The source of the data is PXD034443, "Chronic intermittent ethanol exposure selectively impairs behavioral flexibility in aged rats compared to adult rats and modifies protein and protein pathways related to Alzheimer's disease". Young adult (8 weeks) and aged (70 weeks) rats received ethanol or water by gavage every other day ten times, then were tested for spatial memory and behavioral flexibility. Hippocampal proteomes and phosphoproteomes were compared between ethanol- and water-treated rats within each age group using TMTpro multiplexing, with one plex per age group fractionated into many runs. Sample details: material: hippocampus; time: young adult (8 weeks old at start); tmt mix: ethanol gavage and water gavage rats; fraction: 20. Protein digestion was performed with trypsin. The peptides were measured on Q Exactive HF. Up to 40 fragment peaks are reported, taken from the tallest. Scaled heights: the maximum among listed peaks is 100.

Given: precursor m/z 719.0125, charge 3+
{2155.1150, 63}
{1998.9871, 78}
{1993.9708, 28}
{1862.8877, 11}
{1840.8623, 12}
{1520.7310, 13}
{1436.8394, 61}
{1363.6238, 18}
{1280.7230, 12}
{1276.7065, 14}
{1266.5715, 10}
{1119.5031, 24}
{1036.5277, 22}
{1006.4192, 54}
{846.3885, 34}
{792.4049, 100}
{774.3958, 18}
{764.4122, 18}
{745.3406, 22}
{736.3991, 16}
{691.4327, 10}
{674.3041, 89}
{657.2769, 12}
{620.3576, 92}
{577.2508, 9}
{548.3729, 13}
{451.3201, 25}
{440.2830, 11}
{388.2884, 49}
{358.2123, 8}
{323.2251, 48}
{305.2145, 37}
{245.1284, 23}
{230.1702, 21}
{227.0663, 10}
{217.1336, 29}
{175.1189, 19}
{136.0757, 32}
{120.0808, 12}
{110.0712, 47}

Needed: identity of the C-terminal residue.
Arginine [R].

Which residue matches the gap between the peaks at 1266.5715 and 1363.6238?
Gap 97.0523: proline (P), residue mass 97.0528.

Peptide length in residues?
It contains 16 residues.

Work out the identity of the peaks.
175.1189 y1 +R, 577.2508 y5, 674.3041 y6 +P, 745.3406 y7 +A, 846.3885 y8 +T, 1006.4192 y9 +C(+57.02), 1119.5031 y10 +L, 1266.5715 y11 +F, 1363.6238 y12 +P, 792.4049 b4, 1036.5277 b6 +PF, 657.2769 y6-NH3, 227.0663 b2-H2O, 774.3958 b4-H2O, 764.4122 a4, 358.2123 internal-PFL, 120.0808 F immonium, 305.2145 whole tag

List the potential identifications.
(+42.01)-SDDK(+304.21)PFLC(+57.02)TAPGC(+57.02)GQR - 99%